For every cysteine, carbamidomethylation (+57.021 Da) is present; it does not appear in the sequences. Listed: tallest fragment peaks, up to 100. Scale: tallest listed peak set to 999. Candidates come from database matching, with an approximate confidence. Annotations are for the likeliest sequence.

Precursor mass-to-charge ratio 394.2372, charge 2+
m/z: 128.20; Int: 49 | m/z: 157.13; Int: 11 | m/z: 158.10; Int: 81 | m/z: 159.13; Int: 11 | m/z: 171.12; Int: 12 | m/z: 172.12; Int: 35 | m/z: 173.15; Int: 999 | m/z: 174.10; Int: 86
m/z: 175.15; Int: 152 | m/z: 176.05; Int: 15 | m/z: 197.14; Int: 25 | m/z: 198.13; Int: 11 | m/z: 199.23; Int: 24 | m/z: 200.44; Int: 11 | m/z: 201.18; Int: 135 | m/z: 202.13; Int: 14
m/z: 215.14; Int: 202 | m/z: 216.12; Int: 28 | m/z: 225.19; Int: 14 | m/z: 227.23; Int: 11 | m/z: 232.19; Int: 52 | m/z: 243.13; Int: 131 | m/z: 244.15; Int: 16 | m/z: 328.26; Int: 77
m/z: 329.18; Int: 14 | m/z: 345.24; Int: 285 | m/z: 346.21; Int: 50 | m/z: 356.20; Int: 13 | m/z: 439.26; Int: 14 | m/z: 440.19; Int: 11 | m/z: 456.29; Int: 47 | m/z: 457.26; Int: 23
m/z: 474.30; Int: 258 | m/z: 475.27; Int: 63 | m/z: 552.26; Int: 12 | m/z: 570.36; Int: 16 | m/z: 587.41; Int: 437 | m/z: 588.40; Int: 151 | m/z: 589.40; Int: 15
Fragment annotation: 175.15 y1 | 232.19 y2 | 345.24 y3 | 474.30 y4 | 587.41 y5 | 201.18 b2 | 158.10 y1-17 | 215.14 y2-17 | 328.26 y3-17 | 456.29 y4-18 | 173.15 a2 | 475.27 y4 iso1 | 588.40 y5 iso1
Ranked matches:
  SLLELGR (very strong)
PTMs: none
Monoisotopic mass: 786.4600 Da
Bond coverage: 5 of 6
Protein: Pyruvate kinase (pyk, I7GAS3)
Position in protein: 432-438
Protein's organism: Mycolicibacterium smegmatis

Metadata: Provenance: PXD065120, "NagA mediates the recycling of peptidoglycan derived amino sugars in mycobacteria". The sample was taken from Mycolicibacterium smegmatis. Peptides were generated by digestion with trypsin. Run on Orbitrap Fusion. The fragment scans are low resolution (about ±0.5 m/z).